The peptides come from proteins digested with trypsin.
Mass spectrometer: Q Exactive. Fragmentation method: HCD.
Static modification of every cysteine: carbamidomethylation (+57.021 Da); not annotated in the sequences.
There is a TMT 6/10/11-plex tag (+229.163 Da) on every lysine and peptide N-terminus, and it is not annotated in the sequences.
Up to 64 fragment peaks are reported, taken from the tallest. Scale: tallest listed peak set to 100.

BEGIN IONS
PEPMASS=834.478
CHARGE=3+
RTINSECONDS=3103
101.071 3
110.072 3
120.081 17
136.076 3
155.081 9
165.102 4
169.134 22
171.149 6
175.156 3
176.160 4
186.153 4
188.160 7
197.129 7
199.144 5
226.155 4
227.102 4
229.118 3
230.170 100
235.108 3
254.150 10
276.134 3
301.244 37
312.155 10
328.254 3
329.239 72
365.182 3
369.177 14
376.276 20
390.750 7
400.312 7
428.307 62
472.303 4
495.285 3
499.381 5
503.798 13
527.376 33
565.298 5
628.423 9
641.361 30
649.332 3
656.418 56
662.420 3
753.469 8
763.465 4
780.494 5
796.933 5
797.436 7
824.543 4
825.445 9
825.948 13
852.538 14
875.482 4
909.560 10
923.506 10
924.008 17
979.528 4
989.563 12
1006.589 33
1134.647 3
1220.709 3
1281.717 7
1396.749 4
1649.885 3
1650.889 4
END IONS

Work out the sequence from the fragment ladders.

The uncharged mass of the precursor at m/z 834.478 (3+) is 2500.412 Da.

y series, reading in from the C-terminus, initial value water plus a proton (19.018):
y1 376.276: +357.258 = K(+229.16)
y? 780.494: +404.218 = an unassigned stretch
y? 1006.589: +226.095 = a gap that may be E + P (this step gives no order)
y? 1134.647: +128.058 = Q
y? 1281.717: +147.070 = F
y? 1396.749: +115.032 = D
y? 1649.885: +253.136 = a gap that may be P + R (this step gives no order)
Delta mass, final y ion to intact peptide (MH+): 851.53 = an unassigned stretch

Start at 1.007 (a proton) and follow the b series from the N-terminus:
b1 329.239: +328.232 = V with the terminal +229.16
b2 428.307: +99.068 = V
b3 527.376: +99.069 = V
b4 656.418: +129.042 = E
b5 753.469: +97.051 = P
b6 852.538: +99.069 = V
b7 909.560: +57.022 = G
b? 1220.709: +311.149 = an unassigned stretch

Between the cleavages of b 909.560 and y 1396.749, by the precursor mass: 196.12 = a gap that may be P + V (this step gives no order)

Putting the steps together: VVVEPVG{196.12}DFQ{226.095}{404.218}K. This is not a full sequence.

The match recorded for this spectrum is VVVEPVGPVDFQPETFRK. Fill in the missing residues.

196.12 = PV (calculated 196.121)
226.095 = PE (calculated 226.095)
404.218 = TFR (calculated 404.217)
Whole peptide: calculated 2500.410 Da, measured 2500.412.

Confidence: 0.99
Assignments:
101.071  imm. Q
120.081  imm. F
155.081  int GP
169.134  int PV-CO
171.149  int VV-CO
197.129  int PV
199.144  int VV
227.102  int EP
229.118  int VE
230.170  whole tag
254.150  int PVG
276.134  int FQ
301.244  a1
312.155  int PVD
329.239  b1
369.177  int GPVD
376.276  y1
390.750  y4 2+
400.312  a2
428.307  b2
495.285  y6-NH3 2+
499.381  a3
503.798  y6 2+
527.376  b3
565.298  int PVGPVD
628.423  a4
641.361  y8 2+
656.418  b4
662.420  y3-NH3
753.469  b5
763.465  y4-NH3
780.494  y4
796.933  y11 2+
797.436  y11 2+ isotope
824.543  a6
825.445  y12 2+
825.948  y12 2+ isotope
852.538  b6
909.560  b7
923.506  y14 2+
924.008  y14 2+ isotope
989.563  y6-NH3
1006.589  y6
1134.647  y7
1220.709  b10
1281.717  y8
1396.749  y9
1649.885  y12
1650.889  y12 isotope